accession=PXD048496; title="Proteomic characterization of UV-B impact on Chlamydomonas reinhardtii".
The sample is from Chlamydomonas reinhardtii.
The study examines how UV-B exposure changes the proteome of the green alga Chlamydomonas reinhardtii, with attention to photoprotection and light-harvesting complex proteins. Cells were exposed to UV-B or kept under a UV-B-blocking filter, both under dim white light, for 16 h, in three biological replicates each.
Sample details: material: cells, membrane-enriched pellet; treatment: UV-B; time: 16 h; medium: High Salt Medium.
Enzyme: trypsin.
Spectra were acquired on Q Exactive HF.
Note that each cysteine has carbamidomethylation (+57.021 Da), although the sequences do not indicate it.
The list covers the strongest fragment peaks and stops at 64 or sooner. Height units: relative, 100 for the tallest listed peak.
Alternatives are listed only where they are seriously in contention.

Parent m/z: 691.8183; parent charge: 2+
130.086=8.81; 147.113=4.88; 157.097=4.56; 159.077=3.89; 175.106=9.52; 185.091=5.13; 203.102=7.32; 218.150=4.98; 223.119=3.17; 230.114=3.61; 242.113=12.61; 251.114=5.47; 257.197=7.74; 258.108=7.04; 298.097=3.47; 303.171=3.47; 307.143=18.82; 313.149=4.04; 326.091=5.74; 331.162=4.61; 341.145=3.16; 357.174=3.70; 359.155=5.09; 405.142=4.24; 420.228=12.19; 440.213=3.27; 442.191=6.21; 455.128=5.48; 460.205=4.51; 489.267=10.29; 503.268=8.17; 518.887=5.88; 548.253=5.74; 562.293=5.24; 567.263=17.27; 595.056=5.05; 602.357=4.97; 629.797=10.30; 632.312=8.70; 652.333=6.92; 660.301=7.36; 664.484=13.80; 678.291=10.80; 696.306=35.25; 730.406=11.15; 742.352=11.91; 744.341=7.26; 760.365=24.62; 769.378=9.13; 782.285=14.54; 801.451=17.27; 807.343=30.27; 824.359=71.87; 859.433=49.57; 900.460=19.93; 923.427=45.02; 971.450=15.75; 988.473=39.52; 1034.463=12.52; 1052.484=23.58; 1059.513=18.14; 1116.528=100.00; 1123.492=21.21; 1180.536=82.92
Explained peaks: 147.113: y1 | 307.143: y2 | 420.228: y3 | 567.263: y4 | 696.306: y5 | 824.359: y6 | 923.427: y7 | 1052.484: y8 | 1180.536: y10 | 203.102: b2 | 331.162: b4 | 460.205: b5 | 130.086: y1-NH3 | 503.268: y4-CH4SO | 632.312: y5-CH4SO | 678.291: y5-H2O | 760.365: y6-CH4SO | 807.343: y6-NH3 | 859.433: y7-CH4SO | 988.473: y8-CH4SO | 1034.463: y8-H2O | 1059.513: y9-CH4SO | 1116.528: y10-CH4SO | 185.091: b2-H2O | 242.113: b3-H2O | 313.149: b4-H2O | 442.191: b5-H2O | 175.106: a2 | 159.077: internal TG | 230.114: internal TGA | 258.108: internal QE | 357.174: internal EVQ | 359.155: internal TGAE | 405.142: internal QEM[Oxidation]
Best hit: TTGAEVQEM[Oxidation]ICK
ID confidence: 99%
Close rivals: n/a
Molecular formula: C55H95N15O22S2; Theoretical neutral mass: 1381.6218 Da; Precursor error: +0.2 ppm; Matched intensity: 73%; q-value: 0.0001; Protein match: Small ribosomal subunit protein uS15 N-terminal domain-containing protein (CHLRE_07g331900v5, A8IGY1); Protein positions: 28-39; Organism: Chlamydomonas reinhardtii; Measured neutral mass: 1381.622 Da; Order not shown by the fragments: G3-A4